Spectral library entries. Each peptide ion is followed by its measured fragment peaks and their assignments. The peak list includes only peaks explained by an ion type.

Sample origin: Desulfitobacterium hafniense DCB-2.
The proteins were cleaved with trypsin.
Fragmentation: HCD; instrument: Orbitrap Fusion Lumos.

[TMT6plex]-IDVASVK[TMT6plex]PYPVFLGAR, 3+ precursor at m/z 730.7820
120.08 7 F immonium
158.09 10 y1-NH3
169.14 11 int. PV-CO
175.12 27 y1
197.13 11 int. PV
230.17 100 whole tag
233.13 11 int. PY-CO
261.13 10 int. PY
286.15 9 y3-NH3
303.18 6 y3
315.26 16 a1
343.26 14 b1
344.20 14 int. PVF
416.27 6 y4
457.25 5 int. PYPV
457.29 5 int. PVFL
458.29 68 b2
529.36 6 a3
544.37 5 int. SVK[TMT6plex]
557.36 21 b3
563.34 8 y5
586.38 44 b7++
615.41 5 int. ASVK[TMT6plex]
628.39 22 b4
687.43 5 a5
688.92 10 y10++
697.42 10 b5-H2O
715.43 27 b5
716.44 28 b9++
742.43 6 y7-NH3
759.46 32 y7
781.97 6 y12++
782.48 7 y12++ iso1
786.50 6 a6
796.49 8 b6-H2O
814.50 25 b6
817.49 5 y13++
817.99 8 y13++ iso1
867.03 9 y14++
867.53 12 y14++ iso1
888.04 5 b12++
888.54 8 b12++ iso1
922.52 7 y8
924.54 7 y15++
925.04 12 y15++ iso1
1019.58 75 y9
1376.84 6 y10
Chance of being right: 0.99

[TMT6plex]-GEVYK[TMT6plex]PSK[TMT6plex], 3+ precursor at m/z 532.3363
230.17 82 whole tag
287.19 5 b1
376.28 17 y1
388.24 10 a2
416.24 34 b2
459.32 8 y4++
463.31 8 y2
487.31 10 a3
515.31 24 b3
518.32 22 b5++
540.85 10 y5++
560.37 100 y3
590.39 11 y6++
610.37 4 b7++
650.38 7 a4
678.37 23 b4
917.63 4 y4
Chance of being right: 0.99

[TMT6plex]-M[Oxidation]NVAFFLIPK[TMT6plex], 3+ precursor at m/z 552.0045
120.08 49 F immonium
230.17 19 whole tag
233.17 3 int. FL-CO
237.17 12 y2++
261.16 2 int. FL
376.28 25 y1
427.25 2 b2-CH4SO
473.33 100 y2
491.25 7 b2
526.32 5 b3-CH4SO
562.33 3 a3
586.42 5 y3
590.32 8 b3
597.36 10 b4-CH4SO
661.36 31 b4
699.50 1 y4
744.43 16 b5-CH4SO
780.43 5 a5
808.43 45 b5
891.50 12 b6-CH4SO
927.50 4 a6
955.50 23 b6
1004.58 6 b7-CH4SO
1068.59 4 b7
Chance of being right: 0.99

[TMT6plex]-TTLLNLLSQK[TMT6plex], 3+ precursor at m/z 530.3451
200.14 5 int. LN-CO
216.10 3 int. SQ
228.14 9 int. LN
230.17 32 whole tag
244.16 3 y2-NH3++
331.22 5 b1
344.22 5 y4-NH3++
376.28 45 y1
414.26 3 b2-H2O
432.27 15 b2
487.31 10 y2-NH3
504.34 26 y2
517.36 5 a3
527.35 2 b3-H2O
545.36 53 b3
573.36 2 y3-H2O
574.35 3 y3-NH3
591.37 84 y3
630.45 3 a4
658.44 39 b4
686.45 3 y4-H2O
704.46 19 y4
744.49 9 a5
772.48 100 b5
857.57 4 a6
885.57 21 b6
Chance of being right: 0.99

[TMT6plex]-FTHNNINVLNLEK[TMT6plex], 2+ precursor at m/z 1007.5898
110.07 8 H immonium
228.14 10 int. NI
229.09 5 int. NN
230.17 100 whole tag
239.12 10 int. TH
342.18 6 int. NNI
349.25 20 a1
353.16 4 int. THN
376.28 42 y1
377.24 32 b1
450.30 7 a2
460.28 6 b2-H2O
467.20 6 int. THNN
478.29 29 b2
505.32 23 y2
535.79 4 b7++
587.36 13 a3
597.34 4 b3-H2O
615.35 21 b3
618.41 17 y3
701.40 9 a4
715.43 5 y4-NH3
729.39 16 b4
732.45 25 y4
815.44 8 a5
843.44 31 b5
845.54 21 y5
928.53 12 a6
944.61 7 y6
945.61 8 y6 iso1
956.52 11 b6
957.53 12 b6 iso1
1053.54 6 b7-NH3
1054.55 7 b7-NH3 iso1
1058.65 15 y7
1059.65 16 y7 iso1
1070.57 19 b7
1141.64 6 a8
1169.64 7 b8
1171.74 4 y8
1285.77 5 y9
1286.78 7 y9 iso1
Chance of being right: 0.99